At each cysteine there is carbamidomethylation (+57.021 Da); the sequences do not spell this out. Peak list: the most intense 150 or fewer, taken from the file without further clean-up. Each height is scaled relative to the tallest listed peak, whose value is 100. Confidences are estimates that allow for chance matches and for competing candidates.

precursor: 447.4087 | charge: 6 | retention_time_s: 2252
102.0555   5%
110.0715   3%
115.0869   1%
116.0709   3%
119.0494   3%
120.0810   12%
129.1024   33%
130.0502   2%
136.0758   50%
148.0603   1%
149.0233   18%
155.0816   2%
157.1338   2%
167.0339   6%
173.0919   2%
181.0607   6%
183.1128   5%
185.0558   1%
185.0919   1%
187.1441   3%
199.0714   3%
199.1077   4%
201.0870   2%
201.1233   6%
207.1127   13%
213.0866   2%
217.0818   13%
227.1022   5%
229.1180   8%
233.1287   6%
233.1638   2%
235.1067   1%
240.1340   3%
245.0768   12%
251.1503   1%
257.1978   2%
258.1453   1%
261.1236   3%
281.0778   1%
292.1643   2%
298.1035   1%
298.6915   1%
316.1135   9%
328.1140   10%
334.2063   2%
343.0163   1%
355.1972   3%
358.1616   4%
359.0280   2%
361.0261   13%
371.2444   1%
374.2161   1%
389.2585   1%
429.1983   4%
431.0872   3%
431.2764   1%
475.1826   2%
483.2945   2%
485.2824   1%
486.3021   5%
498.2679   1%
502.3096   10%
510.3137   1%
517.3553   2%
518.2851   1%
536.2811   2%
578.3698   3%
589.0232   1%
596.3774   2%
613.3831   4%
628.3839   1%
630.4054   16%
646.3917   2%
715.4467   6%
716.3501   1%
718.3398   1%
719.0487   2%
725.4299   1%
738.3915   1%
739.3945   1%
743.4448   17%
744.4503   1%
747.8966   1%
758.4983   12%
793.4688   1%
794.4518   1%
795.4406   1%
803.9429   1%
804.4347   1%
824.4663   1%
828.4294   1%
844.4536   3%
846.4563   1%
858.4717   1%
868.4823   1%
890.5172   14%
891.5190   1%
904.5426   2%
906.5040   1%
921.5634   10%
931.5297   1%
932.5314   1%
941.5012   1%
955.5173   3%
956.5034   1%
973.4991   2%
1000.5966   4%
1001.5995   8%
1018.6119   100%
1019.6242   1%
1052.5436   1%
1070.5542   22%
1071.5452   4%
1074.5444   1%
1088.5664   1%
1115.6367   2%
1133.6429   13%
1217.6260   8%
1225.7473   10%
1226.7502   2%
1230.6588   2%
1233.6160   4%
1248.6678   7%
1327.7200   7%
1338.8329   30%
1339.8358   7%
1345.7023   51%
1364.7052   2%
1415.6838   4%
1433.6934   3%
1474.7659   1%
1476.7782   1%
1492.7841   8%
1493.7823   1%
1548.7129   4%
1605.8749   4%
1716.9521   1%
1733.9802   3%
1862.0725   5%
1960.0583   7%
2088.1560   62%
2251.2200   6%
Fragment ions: 102.0555 E immonium; 120.0810 F immonium; 129.1024 y1-H2O; 136.0758 Y immonium; 173.0919 int. EA-CO; 185.0919 int. PD-CO; 199.1077 int. PE-CO; 201.0870 int. EA; 201.1233 a2; 207.1127 int. AY-CO; 213.0866 int. PD; 217.0818 int. DE-CO; 227.1022 int. PE; 229.1180 b2; 233.1287 int. YP-CO; 235.1067 int. AY; 245.0768 int. DE; 257.1978 int. KK; 258.1453 y2-NH3; 261.1236 int. YP; 292.1643 int. YK; 298.1035 int. DEA-H2O; 316.1135 int. DEA; 328.1140 int. PDD; 355.1972 int. PEK; 358.1616 b3; 371.2444 y6-NH3++; 429.1983 b4; 431.2764 y3; 475.1826 int. FPDD; 483.2945 int. PEKK; 485.2824 y4-NH3; 498.2679 y12+++; 502.3096 y4; 596.3774 int. PEKKL; 613.3831 y5-NH3; 630.4054 y5; 738.3915 y12-NH3++; 743.4448 int. PEKKLF; 744.4503 int. PYKKAR; 758.4983 y6; 904.5426 y7-NH3; 921.5634 y7; 931.5297 y15++; 1018.6119 y8; 1019.6242 y8 iso1; 1074.5444 b9; 1115.6367 y9-H2O; 1133.6429 y9; 1230.6588 y10-H2O; 1248.6678 y10; 1327.7200 y11-H2O; 1492.7841 y12; 1493.7823 y12 iso1; 1605.8749 y13; 1716.9521 y14-NH3; 1733.9802 y14; 1862.0725 y15; 2088.1560 y17; 2251.2200 y18
Leading candidate: LDEAYPEKKLFPDDPYKKARQK
Estimated confidence: 99%
Modified residues: none | Chemical formula: C123H191N31O36 | Calculated mass: 2678.4068 Da | Precursor mass error: +0.6 ppm | Intensity explained: 62% | Bonds covered: 16 of 21 | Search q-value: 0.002 | Source protein: Glutathione S-transferase omega-1 (Gsto1, O09131) | Position in protein: 93-114 | Precursor neutral mass: 2678.409 Da

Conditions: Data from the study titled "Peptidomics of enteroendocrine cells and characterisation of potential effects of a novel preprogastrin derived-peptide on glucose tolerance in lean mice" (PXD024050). Sample from Mus musculus. The peptides under study were measured in the absence of a protease digestion step. MS instrument: Q Exactive.